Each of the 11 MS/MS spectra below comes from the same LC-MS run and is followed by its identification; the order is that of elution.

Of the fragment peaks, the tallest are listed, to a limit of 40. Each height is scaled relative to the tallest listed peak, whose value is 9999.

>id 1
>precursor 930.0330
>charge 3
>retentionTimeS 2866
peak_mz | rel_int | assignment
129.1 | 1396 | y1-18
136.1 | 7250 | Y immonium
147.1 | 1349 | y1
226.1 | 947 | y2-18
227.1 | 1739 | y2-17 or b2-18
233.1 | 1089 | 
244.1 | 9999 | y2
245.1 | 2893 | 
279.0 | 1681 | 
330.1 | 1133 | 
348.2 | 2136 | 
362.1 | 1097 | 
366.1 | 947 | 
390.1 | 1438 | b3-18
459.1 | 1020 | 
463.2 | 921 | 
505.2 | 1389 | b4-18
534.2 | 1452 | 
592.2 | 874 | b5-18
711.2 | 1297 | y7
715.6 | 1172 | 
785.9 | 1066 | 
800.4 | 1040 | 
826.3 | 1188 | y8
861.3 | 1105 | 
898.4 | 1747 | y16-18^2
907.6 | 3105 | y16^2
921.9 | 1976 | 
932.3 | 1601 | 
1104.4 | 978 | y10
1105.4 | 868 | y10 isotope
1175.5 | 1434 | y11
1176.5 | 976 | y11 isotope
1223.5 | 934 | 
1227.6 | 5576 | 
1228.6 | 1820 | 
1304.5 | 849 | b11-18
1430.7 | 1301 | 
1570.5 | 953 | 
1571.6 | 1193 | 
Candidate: EDYDSSYDPYSYQADYDGHTGDPK
Confidence: 90%
Monoisotopic mass: 2787.0732 Da
Source protein: Eukaryotic translation initiation factor 3 subunit L (eif3l, Q8AVJ0)
Neutral mass: 2787.077 Da
Order not fixed by the main ion series: E1-D8, P9-Q13, D15-Y16, G18-D22

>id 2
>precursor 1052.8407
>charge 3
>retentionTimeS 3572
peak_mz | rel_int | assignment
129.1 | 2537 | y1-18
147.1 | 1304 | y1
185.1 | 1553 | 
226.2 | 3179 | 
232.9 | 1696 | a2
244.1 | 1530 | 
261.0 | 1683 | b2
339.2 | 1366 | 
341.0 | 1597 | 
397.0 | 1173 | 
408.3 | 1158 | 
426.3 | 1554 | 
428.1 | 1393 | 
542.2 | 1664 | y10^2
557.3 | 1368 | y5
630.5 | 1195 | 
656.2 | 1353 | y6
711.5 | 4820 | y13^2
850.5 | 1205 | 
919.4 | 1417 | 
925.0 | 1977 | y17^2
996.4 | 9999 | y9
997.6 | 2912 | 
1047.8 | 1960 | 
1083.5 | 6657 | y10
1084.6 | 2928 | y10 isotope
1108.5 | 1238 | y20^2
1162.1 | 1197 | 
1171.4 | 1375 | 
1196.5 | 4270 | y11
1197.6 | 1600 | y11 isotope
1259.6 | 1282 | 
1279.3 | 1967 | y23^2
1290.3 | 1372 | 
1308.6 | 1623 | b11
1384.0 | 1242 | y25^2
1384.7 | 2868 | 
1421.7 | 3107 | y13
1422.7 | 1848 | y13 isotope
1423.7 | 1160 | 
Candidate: EMEPLGWVHTQPNESPQLSPQDVTTHAK
Confidence: 90%
Monoisotopic mass: 3155.4982 Da
Neutral mass: 3155.500 Da
Order not fixed by the main ion series: E1-M2, P4-L5, G6-V8, H9-Q11, P12-S15, P16-Q17, P20-D22, T24-A27

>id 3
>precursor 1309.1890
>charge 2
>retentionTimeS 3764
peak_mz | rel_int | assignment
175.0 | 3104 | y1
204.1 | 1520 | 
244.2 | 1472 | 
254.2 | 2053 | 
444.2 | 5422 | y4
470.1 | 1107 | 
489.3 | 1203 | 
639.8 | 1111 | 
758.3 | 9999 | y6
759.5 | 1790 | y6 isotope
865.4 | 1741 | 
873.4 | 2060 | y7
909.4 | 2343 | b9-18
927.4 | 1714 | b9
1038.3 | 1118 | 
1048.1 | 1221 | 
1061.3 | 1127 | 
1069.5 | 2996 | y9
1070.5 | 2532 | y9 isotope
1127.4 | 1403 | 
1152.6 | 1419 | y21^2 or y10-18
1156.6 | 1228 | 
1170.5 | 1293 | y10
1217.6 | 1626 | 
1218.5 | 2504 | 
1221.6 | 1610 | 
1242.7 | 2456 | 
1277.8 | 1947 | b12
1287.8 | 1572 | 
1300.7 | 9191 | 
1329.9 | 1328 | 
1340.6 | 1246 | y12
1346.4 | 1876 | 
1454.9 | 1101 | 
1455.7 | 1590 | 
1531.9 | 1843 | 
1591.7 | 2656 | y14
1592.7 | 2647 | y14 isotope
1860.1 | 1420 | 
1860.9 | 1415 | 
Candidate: VVDSLQLTAVHNVATPVDWKPGDR
Confidence: 90%
Monoisotopic mass: 2616.3660 Da
Neutral mass: 2616.363 Da
Order not fixed by the main ion series: V1-A9, H11-N12, V13-A14, P16-V17, W19-K20, P21-D23

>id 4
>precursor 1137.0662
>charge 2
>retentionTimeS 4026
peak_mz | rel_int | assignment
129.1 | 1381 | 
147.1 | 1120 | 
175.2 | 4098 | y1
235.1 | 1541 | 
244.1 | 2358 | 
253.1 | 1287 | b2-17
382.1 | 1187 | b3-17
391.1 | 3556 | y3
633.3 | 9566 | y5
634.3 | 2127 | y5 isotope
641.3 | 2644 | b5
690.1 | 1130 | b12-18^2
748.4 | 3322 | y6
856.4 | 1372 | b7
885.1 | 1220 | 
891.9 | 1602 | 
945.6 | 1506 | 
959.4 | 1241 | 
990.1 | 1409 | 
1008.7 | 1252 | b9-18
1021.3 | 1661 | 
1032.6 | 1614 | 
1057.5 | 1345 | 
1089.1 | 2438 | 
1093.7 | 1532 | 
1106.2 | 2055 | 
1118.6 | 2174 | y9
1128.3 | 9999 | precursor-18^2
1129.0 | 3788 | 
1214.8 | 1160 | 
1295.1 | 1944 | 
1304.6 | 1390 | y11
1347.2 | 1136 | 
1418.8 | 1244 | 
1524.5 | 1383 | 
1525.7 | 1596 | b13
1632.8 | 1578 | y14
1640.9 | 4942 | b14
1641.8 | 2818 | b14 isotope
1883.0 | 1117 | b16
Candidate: IRELESQIGELQEDLESER
Confidence: 90%
Monoisotopic mass: 2272.1183 Da
Neutral mass: 2272.118 Da
Order not fixed by the main ion series: I1-E5, S6-Q7, G9-E10, L11-E13, L15-E16, S17-E18

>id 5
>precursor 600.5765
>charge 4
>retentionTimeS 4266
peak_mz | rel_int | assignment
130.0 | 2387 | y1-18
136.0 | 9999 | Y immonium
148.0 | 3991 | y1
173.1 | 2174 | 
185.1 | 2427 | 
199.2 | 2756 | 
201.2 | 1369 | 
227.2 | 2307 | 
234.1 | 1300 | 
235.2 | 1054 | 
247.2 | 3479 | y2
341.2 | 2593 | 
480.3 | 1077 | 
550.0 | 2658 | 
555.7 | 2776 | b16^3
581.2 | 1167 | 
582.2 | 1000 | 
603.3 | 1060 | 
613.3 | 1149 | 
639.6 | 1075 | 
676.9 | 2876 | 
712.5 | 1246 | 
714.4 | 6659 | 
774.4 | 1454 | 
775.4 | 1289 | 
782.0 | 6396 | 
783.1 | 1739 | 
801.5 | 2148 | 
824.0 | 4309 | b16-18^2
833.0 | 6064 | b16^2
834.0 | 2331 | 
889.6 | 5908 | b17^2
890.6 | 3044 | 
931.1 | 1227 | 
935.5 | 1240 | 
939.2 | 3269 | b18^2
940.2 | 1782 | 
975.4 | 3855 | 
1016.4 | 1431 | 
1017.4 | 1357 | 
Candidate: KVHVADNGLKTDIGDTLVYIVE
Confidence: 90%
Monoisotopic mass: 2398.2744 Da
Source protein: Leucine--tRNA ligase, cytoplasmic (lars1.L, Q6AX83)
Neutral mass: 2398.277 Da
Order not fixed by the main ion series: K1-T16, Y19-I20

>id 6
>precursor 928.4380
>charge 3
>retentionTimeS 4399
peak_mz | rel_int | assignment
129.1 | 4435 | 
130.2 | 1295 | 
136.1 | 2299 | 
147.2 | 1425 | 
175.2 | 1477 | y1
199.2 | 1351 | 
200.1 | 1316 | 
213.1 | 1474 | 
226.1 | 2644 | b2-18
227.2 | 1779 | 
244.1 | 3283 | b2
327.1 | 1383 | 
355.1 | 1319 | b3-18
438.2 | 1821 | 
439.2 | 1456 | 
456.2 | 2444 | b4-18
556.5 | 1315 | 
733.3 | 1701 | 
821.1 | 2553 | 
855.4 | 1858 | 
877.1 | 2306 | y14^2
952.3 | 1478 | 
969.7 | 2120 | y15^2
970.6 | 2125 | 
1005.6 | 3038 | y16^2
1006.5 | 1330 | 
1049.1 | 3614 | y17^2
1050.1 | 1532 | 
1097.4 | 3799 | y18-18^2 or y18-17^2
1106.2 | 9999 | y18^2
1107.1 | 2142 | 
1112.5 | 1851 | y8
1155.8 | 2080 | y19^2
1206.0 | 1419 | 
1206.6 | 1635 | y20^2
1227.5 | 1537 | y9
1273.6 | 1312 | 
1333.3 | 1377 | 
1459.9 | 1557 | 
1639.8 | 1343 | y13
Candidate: ENETVNSAWLLAEVDHWNNEKER
Confidence: 99%
Monoisotopic mass: 2782.2947 Da
Neutral mass: 2782.292 Da
Order not fixed by the main ion series: E1-N2, L11-V14, H16-E22

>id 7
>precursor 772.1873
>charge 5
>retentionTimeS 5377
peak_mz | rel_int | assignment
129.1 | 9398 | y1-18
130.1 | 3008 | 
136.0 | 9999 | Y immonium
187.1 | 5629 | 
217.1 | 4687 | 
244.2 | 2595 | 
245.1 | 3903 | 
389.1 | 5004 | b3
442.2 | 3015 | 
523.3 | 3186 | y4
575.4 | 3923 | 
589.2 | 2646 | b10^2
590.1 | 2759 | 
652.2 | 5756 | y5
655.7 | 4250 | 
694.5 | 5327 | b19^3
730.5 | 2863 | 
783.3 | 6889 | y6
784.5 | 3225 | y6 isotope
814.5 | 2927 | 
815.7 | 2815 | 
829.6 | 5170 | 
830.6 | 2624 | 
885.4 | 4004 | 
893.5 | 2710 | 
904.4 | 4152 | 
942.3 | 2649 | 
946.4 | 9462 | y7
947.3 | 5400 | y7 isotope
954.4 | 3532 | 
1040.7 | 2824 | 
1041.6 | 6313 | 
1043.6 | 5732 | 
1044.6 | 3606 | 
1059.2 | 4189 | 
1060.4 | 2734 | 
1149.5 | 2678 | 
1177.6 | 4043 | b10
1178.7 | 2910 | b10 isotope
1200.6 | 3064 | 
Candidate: KFLKPNGNMFPTIGDVHLAPFTDEQLYMEQFTK
Confidence: 90%
Monoisotopic mass: 3855.9004 Da
Neutral mass: 3855.900 Da
Order not fixed by the main ion series: K1-L3, K4-F10, P11-A19, P20-L26, Q30-K33

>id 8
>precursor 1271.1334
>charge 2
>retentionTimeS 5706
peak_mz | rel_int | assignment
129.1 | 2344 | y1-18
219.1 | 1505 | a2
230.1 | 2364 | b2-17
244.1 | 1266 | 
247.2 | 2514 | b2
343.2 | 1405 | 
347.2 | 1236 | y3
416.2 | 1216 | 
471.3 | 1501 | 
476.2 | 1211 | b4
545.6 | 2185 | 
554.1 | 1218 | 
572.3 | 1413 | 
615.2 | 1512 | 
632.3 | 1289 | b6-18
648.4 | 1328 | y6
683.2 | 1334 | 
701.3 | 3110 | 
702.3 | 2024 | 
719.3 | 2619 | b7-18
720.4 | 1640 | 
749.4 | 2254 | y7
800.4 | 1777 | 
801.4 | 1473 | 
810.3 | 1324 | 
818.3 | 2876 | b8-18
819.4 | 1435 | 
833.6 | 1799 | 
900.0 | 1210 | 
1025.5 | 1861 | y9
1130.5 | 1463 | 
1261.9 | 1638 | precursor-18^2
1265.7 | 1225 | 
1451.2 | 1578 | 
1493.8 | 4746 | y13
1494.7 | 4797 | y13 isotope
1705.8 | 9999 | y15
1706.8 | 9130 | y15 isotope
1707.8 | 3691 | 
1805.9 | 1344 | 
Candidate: FVTQSSSVPDPEELEFTTSLISK
Confidence: 90%
Monoisotopic mass: 2540.2534 Da
Neutral mass: 2540.252 Da
Order not fixed by the main ion series: F1-V2, T3-Q4, S5-V8, P9-D10, P11-L14, E15-F16, T18-L20, I21-K23

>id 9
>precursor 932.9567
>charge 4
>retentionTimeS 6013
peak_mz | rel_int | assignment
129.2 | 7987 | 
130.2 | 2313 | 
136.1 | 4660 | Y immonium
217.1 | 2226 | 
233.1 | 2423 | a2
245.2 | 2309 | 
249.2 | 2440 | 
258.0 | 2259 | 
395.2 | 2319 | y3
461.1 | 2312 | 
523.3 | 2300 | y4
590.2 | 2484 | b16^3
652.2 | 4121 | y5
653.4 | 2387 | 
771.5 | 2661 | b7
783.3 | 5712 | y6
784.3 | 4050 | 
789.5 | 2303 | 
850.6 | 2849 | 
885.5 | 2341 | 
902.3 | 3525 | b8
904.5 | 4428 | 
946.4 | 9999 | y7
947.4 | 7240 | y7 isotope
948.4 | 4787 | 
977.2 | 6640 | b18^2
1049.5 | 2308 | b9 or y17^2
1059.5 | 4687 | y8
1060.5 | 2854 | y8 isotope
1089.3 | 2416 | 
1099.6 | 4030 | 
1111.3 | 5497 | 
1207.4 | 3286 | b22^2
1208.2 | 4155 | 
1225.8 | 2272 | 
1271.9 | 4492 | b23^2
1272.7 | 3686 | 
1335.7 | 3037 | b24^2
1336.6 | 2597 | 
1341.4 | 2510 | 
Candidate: FLKPNGNMFPTIGDVHLAPFTDEQLYMEQFTK
Confidence: 90%
Monoisotopic mass: 3727.8055 Da
Neutral mass: 3727.798 Da
Order not fixed by the main ion series: F1-N7, F9-H16, L17-A18, P19-D22, F30-K32

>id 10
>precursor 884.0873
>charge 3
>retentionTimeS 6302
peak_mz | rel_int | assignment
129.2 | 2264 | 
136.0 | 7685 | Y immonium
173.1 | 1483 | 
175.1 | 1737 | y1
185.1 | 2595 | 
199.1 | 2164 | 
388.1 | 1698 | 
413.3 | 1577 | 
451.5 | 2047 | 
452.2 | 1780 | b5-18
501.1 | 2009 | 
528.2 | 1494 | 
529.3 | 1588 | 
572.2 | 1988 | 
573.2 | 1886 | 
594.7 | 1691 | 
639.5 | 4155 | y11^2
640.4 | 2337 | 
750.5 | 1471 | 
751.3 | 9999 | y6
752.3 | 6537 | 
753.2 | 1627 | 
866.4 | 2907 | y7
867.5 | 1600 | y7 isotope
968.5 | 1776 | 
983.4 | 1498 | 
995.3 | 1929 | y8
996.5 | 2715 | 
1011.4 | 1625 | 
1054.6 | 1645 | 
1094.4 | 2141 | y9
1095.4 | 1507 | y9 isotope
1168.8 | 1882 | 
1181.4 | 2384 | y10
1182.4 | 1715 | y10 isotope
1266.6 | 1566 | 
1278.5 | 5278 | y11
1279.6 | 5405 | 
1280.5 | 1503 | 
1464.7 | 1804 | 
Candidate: GLSLVQTTDFFYPSVEDPYMQGR
Confidence: 90%
Monoisotopic mass: 2649.2421 Da
Source protein: Selenide, water dikinase 2 (sephs3.L, A0A8J0Q934)
Neutral mass: 2649.240 Da
Order not fixed by the main ion series: G1-Y12, P18-G22

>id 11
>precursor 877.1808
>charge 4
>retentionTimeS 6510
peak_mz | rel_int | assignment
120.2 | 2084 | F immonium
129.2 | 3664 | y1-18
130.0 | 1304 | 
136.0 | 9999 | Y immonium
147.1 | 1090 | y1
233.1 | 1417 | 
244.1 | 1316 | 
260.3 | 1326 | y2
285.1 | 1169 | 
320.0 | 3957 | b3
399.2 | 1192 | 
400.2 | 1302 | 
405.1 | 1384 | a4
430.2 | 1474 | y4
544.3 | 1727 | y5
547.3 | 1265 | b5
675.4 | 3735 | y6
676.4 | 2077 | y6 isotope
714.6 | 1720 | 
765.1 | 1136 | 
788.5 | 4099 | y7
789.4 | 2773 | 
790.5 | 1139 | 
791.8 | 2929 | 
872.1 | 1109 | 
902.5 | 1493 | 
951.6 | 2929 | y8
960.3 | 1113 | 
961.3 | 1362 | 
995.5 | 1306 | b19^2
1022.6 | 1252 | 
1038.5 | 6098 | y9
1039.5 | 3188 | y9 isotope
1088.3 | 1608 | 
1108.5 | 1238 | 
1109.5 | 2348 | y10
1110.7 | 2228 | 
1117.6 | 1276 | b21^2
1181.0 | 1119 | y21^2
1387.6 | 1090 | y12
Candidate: GDFINSLGNDIKPAFGTNQEDYASYIMNGIIK
Confidence: 90%
Monoisotopic mass: 3504.6871 Da
Source protein: Vesicle-fusing ATPase (nsf.L, A0A8J1LQF9)
Neutral mass: 3504.694 Da
Order not fixed by the main ion series: G1-F3, I4-N5, S6-I11, K12-Q19, G29-I30

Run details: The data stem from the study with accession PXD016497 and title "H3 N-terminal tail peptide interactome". Derived from Xenopus laevis. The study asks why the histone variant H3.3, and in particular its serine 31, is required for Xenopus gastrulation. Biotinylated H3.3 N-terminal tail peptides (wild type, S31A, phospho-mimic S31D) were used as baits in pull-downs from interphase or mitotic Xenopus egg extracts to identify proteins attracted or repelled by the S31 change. Sample conditions: material: egg extract; extract: biotinylated H3.3 N-terminal tail peptide pull-down, streptavidin beads. Enzyme: trypsin. Note that the data were acquired on Orbitrap Fusion with HCD fragmentation. The fragment scans are low resolution (about ±0.5 m/z).